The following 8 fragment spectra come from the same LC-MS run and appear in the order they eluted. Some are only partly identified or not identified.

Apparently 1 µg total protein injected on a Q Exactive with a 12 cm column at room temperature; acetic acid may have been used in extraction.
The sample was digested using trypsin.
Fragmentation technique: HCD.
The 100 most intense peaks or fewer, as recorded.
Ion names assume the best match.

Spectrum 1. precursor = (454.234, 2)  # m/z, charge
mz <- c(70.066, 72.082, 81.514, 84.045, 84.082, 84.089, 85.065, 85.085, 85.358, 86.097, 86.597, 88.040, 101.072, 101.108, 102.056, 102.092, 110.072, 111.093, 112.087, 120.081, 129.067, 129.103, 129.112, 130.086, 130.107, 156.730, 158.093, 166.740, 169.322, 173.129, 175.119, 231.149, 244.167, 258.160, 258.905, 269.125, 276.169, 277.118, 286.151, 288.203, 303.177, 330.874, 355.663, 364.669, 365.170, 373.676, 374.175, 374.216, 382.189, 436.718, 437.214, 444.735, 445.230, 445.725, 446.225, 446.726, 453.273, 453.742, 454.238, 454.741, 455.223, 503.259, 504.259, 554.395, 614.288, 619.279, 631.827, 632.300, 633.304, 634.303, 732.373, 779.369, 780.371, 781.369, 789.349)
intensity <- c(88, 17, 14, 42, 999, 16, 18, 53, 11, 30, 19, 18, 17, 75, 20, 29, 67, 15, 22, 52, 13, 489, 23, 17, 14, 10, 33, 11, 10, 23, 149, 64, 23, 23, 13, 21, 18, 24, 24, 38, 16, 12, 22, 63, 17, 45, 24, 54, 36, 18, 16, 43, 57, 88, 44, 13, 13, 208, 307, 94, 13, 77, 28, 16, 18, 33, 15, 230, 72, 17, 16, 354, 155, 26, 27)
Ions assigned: 175.12 [y1], 303.18 [y2], 374.22 [y3], 503.26 [y4], 632.30 [y5], 779.37 [y6], 276.17 [b2], 158.09 [y1-NH3], 286.15 [y2-NH3], 614.29 [y5-H2O], 258.16 [b2-H2O], 101.11 [a1], 445.23 [precursor-H2O++], 445.73 [precursor-NH3++], 454.24 [precursor++], 84.05 [Imm-E-H2O], 84.08 [Imm-K-NH3], 101.07 [Imm-Q], 102.06 [Imm-E], 112.09 [Imm-R-NH3], 120.08 [Imm-F], 129.11 [Imm-R], 85.09 [Imm-K-NH3 isotope], 446.23 [precursor-NH3++ isotope], 446.73 [precursor-NH3++ 2nd isotope], 454.74 [precursor++ isotope], 504.26 [y4 isotope], 633.30 [y5 isotope], 634.30 [y5 2nd isotope], 780.37 [y6 isotope], 781.37 [y6 2nd isotope]
First choice: KFEEAQR
Certainty: fairly confident
Intensity explained: 65%

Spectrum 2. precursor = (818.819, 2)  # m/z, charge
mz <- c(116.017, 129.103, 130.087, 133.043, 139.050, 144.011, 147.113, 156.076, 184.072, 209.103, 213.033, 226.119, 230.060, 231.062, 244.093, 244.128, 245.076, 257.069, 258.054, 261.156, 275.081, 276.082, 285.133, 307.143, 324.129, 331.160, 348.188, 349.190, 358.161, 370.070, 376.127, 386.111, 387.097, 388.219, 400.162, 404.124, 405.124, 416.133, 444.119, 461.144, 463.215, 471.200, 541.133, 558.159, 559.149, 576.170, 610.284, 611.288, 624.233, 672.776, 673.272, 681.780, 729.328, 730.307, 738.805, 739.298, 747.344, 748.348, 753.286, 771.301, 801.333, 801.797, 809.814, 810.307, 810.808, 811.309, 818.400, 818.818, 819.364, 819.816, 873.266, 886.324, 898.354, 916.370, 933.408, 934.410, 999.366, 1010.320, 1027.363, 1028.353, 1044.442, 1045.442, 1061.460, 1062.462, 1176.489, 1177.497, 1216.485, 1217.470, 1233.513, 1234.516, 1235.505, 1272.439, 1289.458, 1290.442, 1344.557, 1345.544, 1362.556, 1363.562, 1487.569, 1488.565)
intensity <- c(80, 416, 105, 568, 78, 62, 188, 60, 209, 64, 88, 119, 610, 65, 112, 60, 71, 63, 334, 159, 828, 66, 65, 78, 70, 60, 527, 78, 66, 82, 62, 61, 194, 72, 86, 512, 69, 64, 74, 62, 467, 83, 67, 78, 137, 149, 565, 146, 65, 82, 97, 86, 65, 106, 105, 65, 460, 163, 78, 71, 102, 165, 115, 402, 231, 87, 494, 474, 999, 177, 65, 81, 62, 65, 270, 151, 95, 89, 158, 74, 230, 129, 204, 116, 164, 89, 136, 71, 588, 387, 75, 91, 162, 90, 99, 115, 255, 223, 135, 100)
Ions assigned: 147.11 [y1], 261.16 [y2], 348.19 [y3], 463.22 [y4], 610.28 [y5], 747.34 [y6], 933.41 [y8], 1061.46 [y9], 1176.49 [y10], 1233.51 [y11], 1362.56 [y12], 681.78 [y12++], 738.81 [y13++], 275.08 [b2], 404.12 [b3], 461.14 [b4], 576.17 [b5], 1027.36 [b9], 1289.46 [b11], 129.10 [y1-H2O], 130.09 [y1-NH3], 244.13 [y2-NH3], 331.16 [y3-NH3], 729.33 [y6-H2O], 1044.44 [y9-NH3], 1216.49 [y11-NH3], 1344.56 [y12-H2O], 1345.54 [y12-NH3], 672.78 [y12-H2O++], 673.27 [y12-NH3++], 257.07 [b2-H2O], 258.05 [b2-NH3], 386.11 [b3-H2O], 387.10 [b3-NH3], 444.12 [b4-NH3], 558.16 [b5-H2O], 559.15 [b5-NH3], 873.27 [b8-NH3], 1010.32 [b9-NH3], 133.04 [a1], 376.13 [a3], 999.37 [a9], 809.81 [precursor-H2O++], 810.31 [precursor-NH3++], 818.82 [precursor++], 209.10 [internal-AH], 244.09 [internal-NE], 285.13 [internal-HF], 324.13 [internal-DAH], 400.16 [internal-HFD], 471.20 [internal-DAHF], 276.08 [b2 isotope], 349.19 [y3 isotope], 405.12 [b3 isotope], 611.29 [y5 isotope], 748.35 [y6 isotope], 810.81 [precursor-NH3++ isotope], 811.31 [precursor-NH3++ 2nd isotope], 934.41 [y8 isotope], 1045.44 [y9-NH3 isotope], 1062.46 [y9 isotope], 1177.50 [y10 isotope], 1234.52 [y11 isotope], 1363.56 [y12 isotope]
First choice: C(cam)NEGDQDAHFDSNK
Certainty: confident
Intensity explained: 71%

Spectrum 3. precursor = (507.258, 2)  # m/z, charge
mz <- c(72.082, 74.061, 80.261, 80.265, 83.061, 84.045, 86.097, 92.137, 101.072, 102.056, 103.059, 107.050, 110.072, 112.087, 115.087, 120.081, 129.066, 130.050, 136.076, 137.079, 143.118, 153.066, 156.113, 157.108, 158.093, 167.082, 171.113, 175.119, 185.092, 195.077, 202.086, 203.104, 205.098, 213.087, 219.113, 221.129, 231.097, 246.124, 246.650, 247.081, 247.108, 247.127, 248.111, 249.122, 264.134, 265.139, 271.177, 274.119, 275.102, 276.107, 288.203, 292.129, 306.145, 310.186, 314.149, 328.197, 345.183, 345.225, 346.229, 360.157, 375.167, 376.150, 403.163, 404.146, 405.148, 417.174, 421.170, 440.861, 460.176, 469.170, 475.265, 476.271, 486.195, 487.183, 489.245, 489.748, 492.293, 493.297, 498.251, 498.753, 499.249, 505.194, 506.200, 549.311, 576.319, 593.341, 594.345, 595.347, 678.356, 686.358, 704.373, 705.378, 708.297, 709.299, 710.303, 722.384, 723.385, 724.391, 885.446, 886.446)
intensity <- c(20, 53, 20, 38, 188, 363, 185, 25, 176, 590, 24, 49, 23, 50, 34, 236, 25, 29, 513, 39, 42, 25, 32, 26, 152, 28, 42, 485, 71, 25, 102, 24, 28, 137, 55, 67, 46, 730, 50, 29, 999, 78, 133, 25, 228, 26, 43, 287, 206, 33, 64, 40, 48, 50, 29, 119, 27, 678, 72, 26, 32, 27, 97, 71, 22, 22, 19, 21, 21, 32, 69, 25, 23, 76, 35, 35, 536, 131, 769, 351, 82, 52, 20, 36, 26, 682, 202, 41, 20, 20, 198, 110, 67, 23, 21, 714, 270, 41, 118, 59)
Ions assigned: 175.12 [y1], 288.20 [y2], 345.23 [y3], 492.29 [y4], 246.65 [y4++], 593.34 [y5], 722.38 [y6], 885.45 [y7], 292.13 [b2], 421.17 [b3], 157.11 [y1-H2O], 158.09 [y1-NH3], 271.18 [y2-NH3], 328.20 [y3-NH3], 475.27 [y4-NH3], 576.32 [y5-NH3], 704.37 [y6-H2O], 274.12 [b2-H2O], 275.10 [b2-NH3], 403.16 [b3-H2O], 404.15 [b3-NH3], 505.19 [b4-NH3], 708.30 [b6-H2O], 101.07 [a1], 264.13 [a2], 498.25 [precursor-H2O++], 143.12 [internal-GL-CO], 171.11 [internal-GL], 203.10 [internal-ET-CO], 205.10 [internal-FG], 213.09 [internal-ET-H2O], 221.13 [internal-TF-CO], 231.10 [internal-ET], 249.12 [internal-TF], 306.15 [internal-TFG], 74.06 [Imm-T], 84.05 [Imm-E-H2O], 86.10 [Imm-L/I], 102.06 [Imm-E], 112.09 [Imm-R-NH3], 120.08 [Imm-F], 136.08 [Imm-Y], 103.06 [Imm-E isotope], 137.08 [Imm-Y isotope], 265.14 [a2 isotope], 276.11 [b2-NH3 isotope], 346.23 [y3 isotope], 405.15 [b3-NH3 isotope], 476.27 [y4-NH3 isotope], 493.30 [y4 isotope], 498.75 [precursor-H2O++ isotope], 506.20 [b4-NH3 isotope], 594.35 [y5 isotope], 595.35 [y5 2nd isotope], 705.38 [y6-H2O isotope], 709.30 [b6-H2O isotope], 710.30 [b6-H2O 2nd isotope], 723.39 [y6 isotope], 724.39 [y6 2nd isotope], 886.45 [y7 isotope]
First choice: QYETFGLR
Certainty: confident
Intensity explained: 75%

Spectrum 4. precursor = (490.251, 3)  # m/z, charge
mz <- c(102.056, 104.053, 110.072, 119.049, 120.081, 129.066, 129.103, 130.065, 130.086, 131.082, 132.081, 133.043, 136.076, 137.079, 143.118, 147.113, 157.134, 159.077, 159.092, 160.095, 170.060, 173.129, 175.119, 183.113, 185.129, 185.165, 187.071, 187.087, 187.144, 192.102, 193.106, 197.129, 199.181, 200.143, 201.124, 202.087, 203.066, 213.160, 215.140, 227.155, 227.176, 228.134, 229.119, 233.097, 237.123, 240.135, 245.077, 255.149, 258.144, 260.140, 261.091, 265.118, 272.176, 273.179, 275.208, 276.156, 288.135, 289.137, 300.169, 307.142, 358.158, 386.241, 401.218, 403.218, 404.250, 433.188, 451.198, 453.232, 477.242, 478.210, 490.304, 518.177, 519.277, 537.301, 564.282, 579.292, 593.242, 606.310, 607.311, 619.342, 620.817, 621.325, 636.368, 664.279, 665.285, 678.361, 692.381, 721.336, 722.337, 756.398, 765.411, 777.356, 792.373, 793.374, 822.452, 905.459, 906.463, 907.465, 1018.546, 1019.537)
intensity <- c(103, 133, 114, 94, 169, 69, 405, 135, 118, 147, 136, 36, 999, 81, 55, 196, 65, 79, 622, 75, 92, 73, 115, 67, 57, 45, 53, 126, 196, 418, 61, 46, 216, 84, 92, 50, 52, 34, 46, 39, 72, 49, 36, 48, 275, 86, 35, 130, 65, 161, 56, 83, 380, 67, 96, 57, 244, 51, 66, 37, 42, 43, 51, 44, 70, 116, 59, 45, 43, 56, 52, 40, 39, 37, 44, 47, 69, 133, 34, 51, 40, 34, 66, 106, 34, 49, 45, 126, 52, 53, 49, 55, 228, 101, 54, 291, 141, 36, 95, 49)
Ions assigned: no ion series assigned
First choice: unidentified

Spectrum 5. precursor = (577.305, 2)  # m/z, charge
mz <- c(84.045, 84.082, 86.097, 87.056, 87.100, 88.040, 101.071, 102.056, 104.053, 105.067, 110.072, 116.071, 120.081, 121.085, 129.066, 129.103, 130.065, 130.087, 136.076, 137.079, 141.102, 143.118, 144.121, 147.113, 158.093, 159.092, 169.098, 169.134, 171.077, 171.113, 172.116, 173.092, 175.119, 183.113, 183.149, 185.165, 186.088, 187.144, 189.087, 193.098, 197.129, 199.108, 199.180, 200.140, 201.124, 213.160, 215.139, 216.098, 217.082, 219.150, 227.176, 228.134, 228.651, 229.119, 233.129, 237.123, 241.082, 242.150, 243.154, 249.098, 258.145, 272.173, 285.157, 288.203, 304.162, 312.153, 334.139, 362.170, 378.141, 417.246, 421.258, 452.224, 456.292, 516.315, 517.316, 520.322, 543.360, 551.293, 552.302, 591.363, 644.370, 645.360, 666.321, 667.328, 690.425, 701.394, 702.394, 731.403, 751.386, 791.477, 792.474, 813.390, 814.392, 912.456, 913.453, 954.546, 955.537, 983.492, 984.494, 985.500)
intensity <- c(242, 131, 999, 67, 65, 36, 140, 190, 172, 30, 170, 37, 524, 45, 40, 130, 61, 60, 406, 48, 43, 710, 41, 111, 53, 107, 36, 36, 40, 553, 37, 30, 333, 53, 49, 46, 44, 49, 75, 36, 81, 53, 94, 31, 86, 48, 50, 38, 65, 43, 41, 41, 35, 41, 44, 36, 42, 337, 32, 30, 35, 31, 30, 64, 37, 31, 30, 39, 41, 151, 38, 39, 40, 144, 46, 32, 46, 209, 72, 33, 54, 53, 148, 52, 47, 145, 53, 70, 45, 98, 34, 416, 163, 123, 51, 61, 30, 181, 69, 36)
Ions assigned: 175.12 [y1], 452.22 [y3], 551.29 [y4], 666.32 [y5], 813.39 [y6], 912.46 [y7], 983.49 [y8], 171.11 [b2], 242.15 [b3], 158.09 [y1-NH3], 143.12 [a2], 362.17 [internal-VFD], 86.10 [Imm-L/I], 87.06 [Imm-N], 88.04 [Imm-D], 120.08 [Imm-F], 136.08 [Imm-Y], 87.10 [Imm-L/I isotope], 121.09 [Imm-F isotope], 137.08 [Imm-Y isotope], 144.12 [a2 isotope], 172.12 [b2 isotope], 243.15 [b3 isotope], 667.33 [y5 isotope], 814.39 [y6 isotope], 913.45 [y7 isotope], 984.49 [y8 isotope], 985.50 [y8 2nd isotope]
First choice: GIAVFDVNYR
Certainty: confident
Intensity explained: 56%

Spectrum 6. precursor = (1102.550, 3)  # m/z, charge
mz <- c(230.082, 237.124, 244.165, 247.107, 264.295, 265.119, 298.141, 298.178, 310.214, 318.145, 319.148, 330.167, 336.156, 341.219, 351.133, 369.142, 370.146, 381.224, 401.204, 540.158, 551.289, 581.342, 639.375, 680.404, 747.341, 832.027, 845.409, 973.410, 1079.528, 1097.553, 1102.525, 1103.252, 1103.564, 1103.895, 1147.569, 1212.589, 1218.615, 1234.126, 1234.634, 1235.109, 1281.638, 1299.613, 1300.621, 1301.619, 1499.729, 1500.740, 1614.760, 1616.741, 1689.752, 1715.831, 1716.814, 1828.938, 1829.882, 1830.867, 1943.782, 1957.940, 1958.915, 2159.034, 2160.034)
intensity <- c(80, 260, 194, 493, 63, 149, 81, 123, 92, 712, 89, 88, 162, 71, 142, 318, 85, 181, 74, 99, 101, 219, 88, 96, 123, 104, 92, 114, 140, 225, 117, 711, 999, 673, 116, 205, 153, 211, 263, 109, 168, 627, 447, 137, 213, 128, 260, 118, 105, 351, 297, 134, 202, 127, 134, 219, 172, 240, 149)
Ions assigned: 244.17 [y2], 381.22 [y3], 581.34 [y5], 680.40 [y6], 1097.55 [y10], 1212.59 [y11], 1299.61 [y12], 1499.73 [y14], 1614.76 [y15], 1715.83 [y16], 1957.94 [y18], 1079.53 [y20++], 1234.13 [y23++], 265.12 [b2], 336.16 [b3], 247.11 [b2-H2O], 318.15 [b3-H2O], 237.12 [a2], 298.18 [internal-SPL], 310.21 [internal-PLV], 330.17 [internal-SIE], 401.20 [internal-TALD], 639.38 [internal-PLVSIE], 319.15 [b3-H2O isotope], 1234.63 [y23++ isotope], 1300.62 [y12 isotope], 1301.62 [y12 2nd isotope], 1500.74 [y14 isotope]
First choice: YTALDSTSPLVSIELTDSISDDTSNVSLHPK
Certainty: confident
Intensity explained: 51%

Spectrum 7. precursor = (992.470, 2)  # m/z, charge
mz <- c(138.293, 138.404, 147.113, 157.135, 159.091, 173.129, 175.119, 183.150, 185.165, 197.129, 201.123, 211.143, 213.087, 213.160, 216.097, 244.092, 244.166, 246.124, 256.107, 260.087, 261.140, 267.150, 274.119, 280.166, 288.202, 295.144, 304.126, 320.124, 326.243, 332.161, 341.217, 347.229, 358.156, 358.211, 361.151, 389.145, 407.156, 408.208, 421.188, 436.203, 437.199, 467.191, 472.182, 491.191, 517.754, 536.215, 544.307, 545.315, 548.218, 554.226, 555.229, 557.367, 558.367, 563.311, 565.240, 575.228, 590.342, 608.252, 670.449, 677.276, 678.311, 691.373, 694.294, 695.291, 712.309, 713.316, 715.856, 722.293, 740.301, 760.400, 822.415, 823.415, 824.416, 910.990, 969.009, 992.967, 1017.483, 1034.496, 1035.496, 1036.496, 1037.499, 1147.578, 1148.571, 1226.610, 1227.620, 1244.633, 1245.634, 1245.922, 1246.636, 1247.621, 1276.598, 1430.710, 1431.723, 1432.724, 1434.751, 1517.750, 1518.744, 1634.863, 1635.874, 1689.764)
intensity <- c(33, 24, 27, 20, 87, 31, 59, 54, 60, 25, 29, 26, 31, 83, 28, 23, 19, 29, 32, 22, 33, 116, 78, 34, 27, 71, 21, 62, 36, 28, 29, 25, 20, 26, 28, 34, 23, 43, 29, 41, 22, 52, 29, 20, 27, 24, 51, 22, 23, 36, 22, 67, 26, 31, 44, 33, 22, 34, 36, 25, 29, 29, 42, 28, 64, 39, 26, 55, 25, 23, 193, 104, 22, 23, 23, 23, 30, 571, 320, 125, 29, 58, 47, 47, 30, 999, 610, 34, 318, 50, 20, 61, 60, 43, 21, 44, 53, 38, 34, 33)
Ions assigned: 175.12 [y1], 288.20 [y2], 563.31 [y5], 691.37 [y6], 822.42 [y7], 1034.50 [y9], 517.75 [y9++], 1147.58 [y10], 1244.63 [y11], 1430.71 [y12], 715.86 [y12++], 1517.75 [y13], 1689.76 [y15], 295.14 [b2], 467.19 [b4], 554.23 [b5], 740.30 [b6], 358.21 [y3-NH3], 1017.48 [y9-NH3], 1226.61 [y11-H2O], 536.22 [b5-H2O], 722.29 [b6-H2O], 267.15 [a2], 712.31 [a6], 173.13 [internal-SL-CO], 183.15 [internal-PI-CO], 201.12 [internal-SL], 211.14 [internal-PI], 213.09 [internal-PD], 246.12 [internal-SW-CO], 256.11 [internal-SW-H2O], 260.09 [internal-GDS], 274.12 [internal-SW], 320.12 [internal-FGD], 361.15 [internal-MQT], 389.15 [internal-DSW], 407.16 [internal-FGDS], 159.09 [Imm-W], 555.23 [b5 isotope], 713.32 [a6 isotope], 823.42 [y7 isotope], 824.42 [y7 2nd isotope], 1035.50 [y9 isotope], 1036.50 [y9 2nd isotope], 1037.50 [y9 3rd isotope], 1227.62 [y11-H2O isotope], 1245.63 [y11 isotope], 1246.64 [y11 2nd isotope], 1431.72 [y12 isotope], 1432.72 [y12 2nd isotope], 1518.74 [y13 isotope]
First choice: FFGDSWPIPDMQTSSLR
Certainty: confident
Intensity explained: 76%

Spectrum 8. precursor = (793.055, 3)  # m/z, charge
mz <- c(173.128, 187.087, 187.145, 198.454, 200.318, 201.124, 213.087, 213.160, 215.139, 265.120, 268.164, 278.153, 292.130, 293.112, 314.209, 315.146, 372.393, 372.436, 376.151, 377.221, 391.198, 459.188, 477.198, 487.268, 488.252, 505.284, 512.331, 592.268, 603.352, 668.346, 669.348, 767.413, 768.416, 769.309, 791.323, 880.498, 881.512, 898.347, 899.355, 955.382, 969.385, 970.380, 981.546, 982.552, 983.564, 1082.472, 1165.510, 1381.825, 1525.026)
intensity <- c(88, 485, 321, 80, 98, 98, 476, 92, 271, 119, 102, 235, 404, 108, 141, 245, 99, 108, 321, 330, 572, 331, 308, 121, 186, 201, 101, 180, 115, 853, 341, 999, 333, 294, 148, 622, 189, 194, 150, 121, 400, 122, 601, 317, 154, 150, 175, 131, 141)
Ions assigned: 278.15 [y2], 377.22 [y3], 505.28 [y4], 668.35 [y5], 767.41 [y6], 880.50 [y7], 981.55 [y8], 315.15 [b3], 487.27 [y4-H2O], 488.25 [y4-NH3], 314.21 [internal-TLV], 376.15 [internal-PDY], 391.20 [internal-VYQ], 477.20 [internal-PDYT], 769.31 [internal-PDYTYE], 669.35 [y5 isotope], 768.42 [y6 isotope], 982.55 [y8 isotope]
First choice: GAWPDYTYEEALTLVYQVMK
Certainty: fairly confident
Intensity explained: 55%